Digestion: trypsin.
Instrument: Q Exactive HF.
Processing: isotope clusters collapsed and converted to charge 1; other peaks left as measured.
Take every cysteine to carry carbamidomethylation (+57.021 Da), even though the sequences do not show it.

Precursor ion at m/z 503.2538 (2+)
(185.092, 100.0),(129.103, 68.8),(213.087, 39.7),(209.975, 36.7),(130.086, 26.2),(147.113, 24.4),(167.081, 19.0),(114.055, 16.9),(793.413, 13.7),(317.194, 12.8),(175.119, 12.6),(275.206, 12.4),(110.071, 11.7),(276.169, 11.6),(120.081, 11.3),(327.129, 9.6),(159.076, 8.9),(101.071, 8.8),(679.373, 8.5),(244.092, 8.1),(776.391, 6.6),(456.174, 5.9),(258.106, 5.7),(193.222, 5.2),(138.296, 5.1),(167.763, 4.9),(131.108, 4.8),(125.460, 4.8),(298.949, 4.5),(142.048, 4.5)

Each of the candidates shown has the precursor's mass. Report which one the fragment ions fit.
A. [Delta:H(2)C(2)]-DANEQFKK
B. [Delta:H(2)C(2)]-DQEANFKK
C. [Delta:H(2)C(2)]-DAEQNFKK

Chosen: A ([Delta:H(2)C(2)]-DANEQFKK). Counting the matched b and y ions gives 8 for A, 3 for B and 5 for C.

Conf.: fairly confident
What each peak is: 101.071 [imm. Q], 114.055 [a1], 120.081 [imm. F], 129.103 [y1-H2O], 130.086 [y1-NH3], 142.048 [b1], 147.113 [y1], 185.092 [a2], 213.087 [b2], 244.092 [int(NE)], 258.106 [int(EQ)], 275.206 [y2], 276.169 [int(FK)], 327.129 [b3], 456.174 [b4], 679.373 [y5], 776.391 [y6-NH3], 793.413 [y6]